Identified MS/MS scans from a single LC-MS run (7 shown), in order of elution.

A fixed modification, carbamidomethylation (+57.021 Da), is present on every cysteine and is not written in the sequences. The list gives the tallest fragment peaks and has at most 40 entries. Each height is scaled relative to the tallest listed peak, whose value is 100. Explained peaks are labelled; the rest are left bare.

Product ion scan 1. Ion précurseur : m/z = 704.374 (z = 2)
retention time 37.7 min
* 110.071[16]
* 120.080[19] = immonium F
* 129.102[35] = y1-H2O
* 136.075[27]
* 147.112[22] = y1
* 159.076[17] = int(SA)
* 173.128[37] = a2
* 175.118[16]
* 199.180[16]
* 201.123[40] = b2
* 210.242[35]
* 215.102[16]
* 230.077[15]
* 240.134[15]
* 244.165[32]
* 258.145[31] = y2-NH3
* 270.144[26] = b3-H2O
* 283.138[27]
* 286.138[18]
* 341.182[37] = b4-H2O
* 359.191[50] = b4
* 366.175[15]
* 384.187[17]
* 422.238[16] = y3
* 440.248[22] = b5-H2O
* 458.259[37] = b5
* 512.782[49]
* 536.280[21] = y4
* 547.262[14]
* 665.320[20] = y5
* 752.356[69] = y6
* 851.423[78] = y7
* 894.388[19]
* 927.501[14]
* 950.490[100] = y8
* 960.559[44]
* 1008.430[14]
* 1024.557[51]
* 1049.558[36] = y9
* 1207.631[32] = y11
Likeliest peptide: VTSAVVVSENFQK
ID confidence: confident
PTMs: none | Protein match: Uncharacterized protein LOC116304185 (LOC116304185, A0A6P8IRG2) | Residues the ladder does not order: V1-T2, S3-A4, F11-Q12

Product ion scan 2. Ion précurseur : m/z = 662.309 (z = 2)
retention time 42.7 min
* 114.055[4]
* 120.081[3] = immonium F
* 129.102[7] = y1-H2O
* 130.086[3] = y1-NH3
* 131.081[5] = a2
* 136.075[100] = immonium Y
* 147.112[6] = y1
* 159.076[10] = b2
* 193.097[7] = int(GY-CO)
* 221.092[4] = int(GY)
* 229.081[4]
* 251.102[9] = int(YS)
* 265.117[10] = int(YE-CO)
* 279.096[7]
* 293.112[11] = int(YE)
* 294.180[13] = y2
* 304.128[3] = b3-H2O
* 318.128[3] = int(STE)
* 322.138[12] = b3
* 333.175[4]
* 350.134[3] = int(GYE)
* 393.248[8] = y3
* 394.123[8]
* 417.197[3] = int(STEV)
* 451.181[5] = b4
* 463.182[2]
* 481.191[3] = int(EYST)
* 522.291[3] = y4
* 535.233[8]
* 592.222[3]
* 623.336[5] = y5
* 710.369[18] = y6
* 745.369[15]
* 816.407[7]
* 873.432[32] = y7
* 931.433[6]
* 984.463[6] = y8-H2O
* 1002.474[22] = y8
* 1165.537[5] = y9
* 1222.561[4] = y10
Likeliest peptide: TGYEYSTEVFK
ID confidence: confident
PTMs: none | Protein match: Alpha-adducin-like (LOC116291292, A0A6P8HNR1) | Residues the ladder does not order: none

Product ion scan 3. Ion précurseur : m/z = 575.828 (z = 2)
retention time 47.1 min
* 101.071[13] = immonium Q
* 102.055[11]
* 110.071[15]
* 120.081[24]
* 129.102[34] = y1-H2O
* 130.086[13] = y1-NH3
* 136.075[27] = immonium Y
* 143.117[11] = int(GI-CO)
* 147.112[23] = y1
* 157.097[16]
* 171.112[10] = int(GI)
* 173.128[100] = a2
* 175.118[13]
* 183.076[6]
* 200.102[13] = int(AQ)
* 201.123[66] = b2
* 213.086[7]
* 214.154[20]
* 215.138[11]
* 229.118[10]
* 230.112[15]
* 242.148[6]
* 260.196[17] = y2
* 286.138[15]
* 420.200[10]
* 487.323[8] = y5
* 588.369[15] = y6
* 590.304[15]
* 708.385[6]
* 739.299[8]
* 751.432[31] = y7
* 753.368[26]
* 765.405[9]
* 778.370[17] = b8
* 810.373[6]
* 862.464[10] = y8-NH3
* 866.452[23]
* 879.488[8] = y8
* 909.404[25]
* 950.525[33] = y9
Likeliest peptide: SIAQYTGGIIK
ID confidence: confident
PTMs: none | Protein match: Mitochondrial-processing peptidase subunit alpha (LOC116292891, A0A6P8HJV6) | Residues the ladder does not order: S1-I2

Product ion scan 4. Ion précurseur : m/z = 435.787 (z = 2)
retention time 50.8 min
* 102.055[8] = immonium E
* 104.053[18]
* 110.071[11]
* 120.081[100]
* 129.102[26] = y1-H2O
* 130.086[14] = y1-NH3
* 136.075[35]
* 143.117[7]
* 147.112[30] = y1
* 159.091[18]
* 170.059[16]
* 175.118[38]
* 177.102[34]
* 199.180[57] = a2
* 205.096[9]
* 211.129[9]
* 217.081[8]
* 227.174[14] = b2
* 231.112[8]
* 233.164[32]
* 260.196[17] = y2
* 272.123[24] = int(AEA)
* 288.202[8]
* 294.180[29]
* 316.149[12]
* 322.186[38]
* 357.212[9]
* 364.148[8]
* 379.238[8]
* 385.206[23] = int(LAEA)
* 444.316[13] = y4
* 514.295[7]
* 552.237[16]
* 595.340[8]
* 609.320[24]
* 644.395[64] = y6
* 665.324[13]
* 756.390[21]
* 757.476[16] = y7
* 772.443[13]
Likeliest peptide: LLAEALLK
ID confidence: confident
PTMs: none | Residues the ladder does not order: A3-E4, A5-L6

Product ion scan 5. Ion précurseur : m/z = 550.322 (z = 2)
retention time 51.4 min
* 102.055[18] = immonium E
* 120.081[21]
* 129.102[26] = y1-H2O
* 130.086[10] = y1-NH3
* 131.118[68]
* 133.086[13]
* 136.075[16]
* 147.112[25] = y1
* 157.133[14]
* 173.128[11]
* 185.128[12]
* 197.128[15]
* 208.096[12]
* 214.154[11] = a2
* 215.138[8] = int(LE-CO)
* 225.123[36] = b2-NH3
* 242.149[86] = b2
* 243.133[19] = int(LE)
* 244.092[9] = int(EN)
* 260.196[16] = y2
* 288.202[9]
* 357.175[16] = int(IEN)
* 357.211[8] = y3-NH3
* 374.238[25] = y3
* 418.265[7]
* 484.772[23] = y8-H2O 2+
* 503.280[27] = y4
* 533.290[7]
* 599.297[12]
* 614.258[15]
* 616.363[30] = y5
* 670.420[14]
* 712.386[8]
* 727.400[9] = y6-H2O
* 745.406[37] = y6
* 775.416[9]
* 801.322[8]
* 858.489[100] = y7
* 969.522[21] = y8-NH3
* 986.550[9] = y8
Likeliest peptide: LQLEIENLK
ID confidence: confident
PTMs: none | Protein match: Major antigen-like (LOC116302485, A0A6P8ILG1) | Residues the ladder does not order: none

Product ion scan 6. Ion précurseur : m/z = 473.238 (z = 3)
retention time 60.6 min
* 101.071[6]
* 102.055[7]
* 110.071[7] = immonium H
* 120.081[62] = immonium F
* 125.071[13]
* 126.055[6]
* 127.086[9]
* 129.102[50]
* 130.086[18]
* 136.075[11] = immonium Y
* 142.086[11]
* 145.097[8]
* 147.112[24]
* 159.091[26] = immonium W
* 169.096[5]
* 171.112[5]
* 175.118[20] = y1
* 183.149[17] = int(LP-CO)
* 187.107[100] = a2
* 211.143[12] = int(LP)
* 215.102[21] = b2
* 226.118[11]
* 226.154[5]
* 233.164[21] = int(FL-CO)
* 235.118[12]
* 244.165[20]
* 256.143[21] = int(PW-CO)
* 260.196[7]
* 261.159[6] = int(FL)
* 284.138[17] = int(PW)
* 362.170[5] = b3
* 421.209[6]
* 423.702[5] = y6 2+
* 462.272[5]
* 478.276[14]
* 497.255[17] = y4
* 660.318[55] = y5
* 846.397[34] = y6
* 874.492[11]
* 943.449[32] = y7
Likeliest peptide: DVFLPWYNAHR
ID confidence: confident
PTMs: none | Protein match: Isoleucine--tRNA ligase, cytoplasmic (LOC116286646, A0A6P8GZZ4) | Residues the ladder does not order: D1-V2, N8-H10

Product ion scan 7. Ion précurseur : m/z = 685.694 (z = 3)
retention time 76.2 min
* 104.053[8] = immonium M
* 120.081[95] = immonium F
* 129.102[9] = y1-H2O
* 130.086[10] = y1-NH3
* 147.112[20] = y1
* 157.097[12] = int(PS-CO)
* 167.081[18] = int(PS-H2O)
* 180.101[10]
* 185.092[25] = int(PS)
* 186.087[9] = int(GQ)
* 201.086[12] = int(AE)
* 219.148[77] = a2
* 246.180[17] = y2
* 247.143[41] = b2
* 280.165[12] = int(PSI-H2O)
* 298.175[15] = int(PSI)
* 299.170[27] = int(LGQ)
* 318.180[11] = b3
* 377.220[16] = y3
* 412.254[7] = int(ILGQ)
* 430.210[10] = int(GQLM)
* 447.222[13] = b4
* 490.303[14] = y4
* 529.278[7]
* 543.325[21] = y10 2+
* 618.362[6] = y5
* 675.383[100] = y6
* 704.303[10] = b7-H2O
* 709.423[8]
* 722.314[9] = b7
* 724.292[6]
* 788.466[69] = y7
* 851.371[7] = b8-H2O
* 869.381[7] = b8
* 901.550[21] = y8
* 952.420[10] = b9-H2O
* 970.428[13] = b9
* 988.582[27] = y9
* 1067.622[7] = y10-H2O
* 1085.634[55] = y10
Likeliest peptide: FVAEMGSFTPSILGQLMVK
ID confidence: confident
PTMs: none | Protein match: Uncharacterized protein LOC116294664 isoform X1 (LOC116294664, A0A6P8HZX9) | Residues the ladder does not order: F1-V2, M5-S7

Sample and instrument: In terms of species, the sample is from Actinia fragacea. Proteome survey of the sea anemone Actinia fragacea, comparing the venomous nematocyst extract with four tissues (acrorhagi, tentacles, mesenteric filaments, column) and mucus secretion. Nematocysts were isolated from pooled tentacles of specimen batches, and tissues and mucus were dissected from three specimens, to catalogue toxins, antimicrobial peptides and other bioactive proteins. Recorded for this sample: material: nematocysts; extract: SDT buffer protein extract, trypsin digest. The digesting enzyme was trypsin. Measurements were performed with Q Exactive HF as the instrument.